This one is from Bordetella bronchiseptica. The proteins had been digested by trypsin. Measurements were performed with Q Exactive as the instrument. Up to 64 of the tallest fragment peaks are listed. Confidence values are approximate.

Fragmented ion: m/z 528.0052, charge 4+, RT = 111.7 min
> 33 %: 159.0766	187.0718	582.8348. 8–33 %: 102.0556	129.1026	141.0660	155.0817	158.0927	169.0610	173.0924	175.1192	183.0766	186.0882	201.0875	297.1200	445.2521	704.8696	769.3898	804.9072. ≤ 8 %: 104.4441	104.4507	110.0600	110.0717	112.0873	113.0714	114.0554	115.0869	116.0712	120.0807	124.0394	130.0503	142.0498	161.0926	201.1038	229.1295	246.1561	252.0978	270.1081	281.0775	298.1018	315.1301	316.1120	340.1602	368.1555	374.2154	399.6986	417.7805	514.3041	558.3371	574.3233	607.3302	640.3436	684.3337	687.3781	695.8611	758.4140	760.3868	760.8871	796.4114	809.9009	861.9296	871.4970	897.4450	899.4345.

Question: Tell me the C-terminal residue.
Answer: R (arginine).

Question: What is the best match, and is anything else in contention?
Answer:
1) DAEANAEEDHRLAELAQAR | confident

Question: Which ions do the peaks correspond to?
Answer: Imm-E at 102.06, Imm-H at 110.07, Imm-R-NH3 at 112.09, y1-NH3 at 158.09, a2 at 159.08, b2-H2O at 169.06, internal AE-CO at 173.09, y1 at 175.12, internal AE-H2O at 183.08, internal AN at 186.09, b2 at 187.07, internal AE at 201.09, y2-NH3 at 229.13, y2 at 246.16, internal EAN-H2O at 297.12, b3-H2O at 298.10, internal EAN at 315.13, b3 at 316.11, y3 at 374.22, y4 at 445.25, y9 2+ at 514.30, y5 at 558.34, y10-NH3 2+ at 574.32, y10 2+ at 582.83, y11 2+ at 640.34, y6 at 687.38, y12-H2O 2+ at 695.86, y12 2+ at 704.87, y7 at 758.41, y13-H2O 2+ at 760.39, y13-H2O 2+ M+1 at 760.89, y13 2+ at 769.39, y14 2+ at 804.91, y15 2+ at 861.93, y8 at 871.50, y16 2+ at 897.45

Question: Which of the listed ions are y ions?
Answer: y1, y2, y3, y4, y5, y6, y7, y8, y9, y10, y11, y12, y13, y14, y15 and y16.

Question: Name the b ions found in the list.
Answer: b2 and b3.

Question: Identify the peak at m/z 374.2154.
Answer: The m/z 374.2154 peak is y3, meaning the last 3 residues (QAR), charge 1+.

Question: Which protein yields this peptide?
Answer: Chaperone protein DnaK (dnaK, Q7WGI4), residues 519 to 537.